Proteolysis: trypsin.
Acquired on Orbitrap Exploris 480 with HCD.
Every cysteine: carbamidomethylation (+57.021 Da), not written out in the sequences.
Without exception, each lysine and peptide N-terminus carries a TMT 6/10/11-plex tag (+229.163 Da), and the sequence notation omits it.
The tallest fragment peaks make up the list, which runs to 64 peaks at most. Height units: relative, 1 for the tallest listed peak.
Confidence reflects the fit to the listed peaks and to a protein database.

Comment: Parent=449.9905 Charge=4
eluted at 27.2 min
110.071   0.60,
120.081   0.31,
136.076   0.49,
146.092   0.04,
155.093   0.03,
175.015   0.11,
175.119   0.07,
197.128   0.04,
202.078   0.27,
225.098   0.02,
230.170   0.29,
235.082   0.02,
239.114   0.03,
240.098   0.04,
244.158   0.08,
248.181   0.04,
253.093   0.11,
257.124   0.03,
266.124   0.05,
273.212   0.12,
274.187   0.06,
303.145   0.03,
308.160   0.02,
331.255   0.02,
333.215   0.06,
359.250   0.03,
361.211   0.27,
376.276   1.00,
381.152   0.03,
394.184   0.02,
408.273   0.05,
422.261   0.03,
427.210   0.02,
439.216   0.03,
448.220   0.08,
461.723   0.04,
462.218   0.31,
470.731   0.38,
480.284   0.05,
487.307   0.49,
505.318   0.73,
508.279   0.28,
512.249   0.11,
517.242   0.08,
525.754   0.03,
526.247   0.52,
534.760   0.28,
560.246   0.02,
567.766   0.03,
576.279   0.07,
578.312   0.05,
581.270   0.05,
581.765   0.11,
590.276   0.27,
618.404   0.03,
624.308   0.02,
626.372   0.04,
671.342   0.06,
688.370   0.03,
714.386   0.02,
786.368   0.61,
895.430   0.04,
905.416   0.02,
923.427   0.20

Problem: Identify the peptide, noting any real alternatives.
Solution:
- MFYDHQQIEK	high

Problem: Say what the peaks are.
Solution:
y1: 376.276
y2: 505.318
b4: 786.368
imm(H): 110.071
b6^2: 526.247
y2-18: 487.307
imm(Y): 136.076
imm(F): 120.081
b5^2: 462.218
whole tag: 230.170
b2: 508.279
b7^2: 590.276
b1: 361.211
b5: 923.427
b7-17^2: 581.765
internal DH: 253.093
b6-18^2: 517.242
y2-18^2: 244.158
b3: 671.342
a1: 333.215
internal HQ: 266.124
a2: 480.284
b7-18^2: 581.270
a5: 895.430
internal QQ: 257.124
y3: 618.404
internal DHQ: 381.152
y1-17: 359.250
internal HQQ: 394.184
internal DH-28: 225.098
b5-18: 905.416

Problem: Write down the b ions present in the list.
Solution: b1, b2, b3, b4, b5, b6 and b7.

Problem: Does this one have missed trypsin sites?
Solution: Zero missed sites.

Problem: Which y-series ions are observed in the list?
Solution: y1, y2 and y3.

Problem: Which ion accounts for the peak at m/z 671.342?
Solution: Peak at m/z 671.342, assigned b3: the first 3 residues (MFY), charge 1+.